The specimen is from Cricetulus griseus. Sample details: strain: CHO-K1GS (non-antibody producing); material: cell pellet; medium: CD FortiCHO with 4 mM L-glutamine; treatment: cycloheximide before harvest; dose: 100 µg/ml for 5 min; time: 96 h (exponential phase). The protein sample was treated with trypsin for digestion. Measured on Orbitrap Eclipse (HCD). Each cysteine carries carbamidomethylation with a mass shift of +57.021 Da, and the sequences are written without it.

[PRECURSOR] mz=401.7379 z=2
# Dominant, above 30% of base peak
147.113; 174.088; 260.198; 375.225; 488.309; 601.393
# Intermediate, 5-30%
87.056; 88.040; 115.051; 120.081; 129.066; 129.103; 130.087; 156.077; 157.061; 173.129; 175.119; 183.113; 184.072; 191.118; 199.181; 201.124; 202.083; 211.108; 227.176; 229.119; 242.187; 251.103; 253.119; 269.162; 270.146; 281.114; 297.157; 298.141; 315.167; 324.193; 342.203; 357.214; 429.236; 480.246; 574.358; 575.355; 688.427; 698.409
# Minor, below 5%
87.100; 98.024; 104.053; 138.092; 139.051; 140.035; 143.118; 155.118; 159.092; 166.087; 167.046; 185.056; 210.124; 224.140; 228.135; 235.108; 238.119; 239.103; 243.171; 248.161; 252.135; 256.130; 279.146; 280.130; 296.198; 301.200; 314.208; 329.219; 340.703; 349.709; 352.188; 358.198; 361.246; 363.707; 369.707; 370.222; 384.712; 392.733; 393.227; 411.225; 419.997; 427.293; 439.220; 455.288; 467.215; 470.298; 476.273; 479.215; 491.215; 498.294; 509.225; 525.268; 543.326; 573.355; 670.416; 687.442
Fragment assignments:
147.113  y1 +K
260.198  y2 +L
375.225  y3 +D
488.309  y4 +L
601.393  y5 +I
301.200  y5++
688.427  y6 +S
202.083  b2 +NS
315.167  b3 +I
129.103  y1-H2O
130.087  y1-NH3
242.187  y2-H2O
243.171  y2-NH3
357.214  y3-H2O
358.198  y3-NH3
470.298  y4-H2O
670.416  y6-H2O
184.072  b2-H2O
185.056  b2-NH3
297.157  b3-H2O
298.141  b3-NH3
411.225  b4-NH3
525.268  b5-H2O
87.056  a1
174.088  a2
392.733  prec-H2O++
393.227  prec-NH3++
173.129  int. SI-CO
183.113  int. SI-H2O
199.181  int. IL-CO
201.124  int. SI
227.176  int. IL
229.119  int. LD
296.198  int. SIL-H2O
314.208  int. SIL
342.203  int. ILD
429.236  int. SILD
455.288  int. ILDL
88.040  D immonium
Likeliest peptide: NSILDLK (high)
Theoretical neutral mass: 801.4596 Da
Mass error: +2.0 ppm